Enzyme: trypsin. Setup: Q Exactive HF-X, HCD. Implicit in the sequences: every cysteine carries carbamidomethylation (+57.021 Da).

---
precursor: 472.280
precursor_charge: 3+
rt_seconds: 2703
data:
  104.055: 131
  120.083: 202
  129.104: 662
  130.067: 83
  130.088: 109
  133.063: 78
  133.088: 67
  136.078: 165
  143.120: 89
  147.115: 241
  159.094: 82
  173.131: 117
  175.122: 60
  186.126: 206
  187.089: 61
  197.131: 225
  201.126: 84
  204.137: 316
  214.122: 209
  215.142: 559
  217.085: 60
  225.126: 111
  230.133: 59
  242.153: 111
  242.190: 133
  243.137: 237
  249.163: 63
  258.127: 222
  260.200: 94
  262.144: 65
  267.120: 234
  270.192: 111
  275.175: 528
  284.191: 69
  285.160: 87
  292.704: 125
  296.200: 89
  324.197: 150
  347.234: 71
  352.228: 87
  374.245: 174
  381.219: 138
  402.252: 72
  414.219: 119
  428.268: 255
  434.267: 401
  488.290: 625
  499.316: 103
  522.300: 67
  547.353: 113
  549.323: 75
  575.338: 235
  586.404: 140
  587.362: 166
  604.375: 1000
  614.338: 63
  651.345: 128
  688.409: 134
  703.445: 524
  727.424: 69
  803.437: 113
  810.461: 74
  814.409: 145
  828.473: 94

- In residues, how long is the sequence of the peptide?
  A total of 13 residues.

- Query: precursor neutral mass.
  The expression (m/z − 1.00728) × 3 evaluates to 1413.818 Da.

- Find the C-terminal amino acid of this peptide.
  It is lysine (K).

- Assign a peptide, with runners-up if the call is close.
  LKAWIDTVNVAGK
Certainty: 99%

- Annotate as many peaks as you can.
  147.115	y1 +K
204.137	y2 +G
275.175	y3 +A
374.245	y4 +V
488.290	y5 +N
587.362	y6 +V
688.409	y7 +T
803.437	y8 +D
242.190	b2 +LK
727.424	b6
828.473	b7 +T
129.104	y1-H2O
130.088	y1-NH3
186.126	y2-H2O
296.200	b3-NH3
810.461	b7-H2O
285.160	int NVA
159.094	Imm-W

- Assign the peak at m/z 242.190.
  The ion b2 accounts for m/z 242.190: the first 2 residues (LK), charge 1+.

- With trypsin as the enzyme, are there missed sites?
  The number of missed sites is 1: after K2.

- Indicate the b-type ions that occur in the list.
  b2, b6 and b7.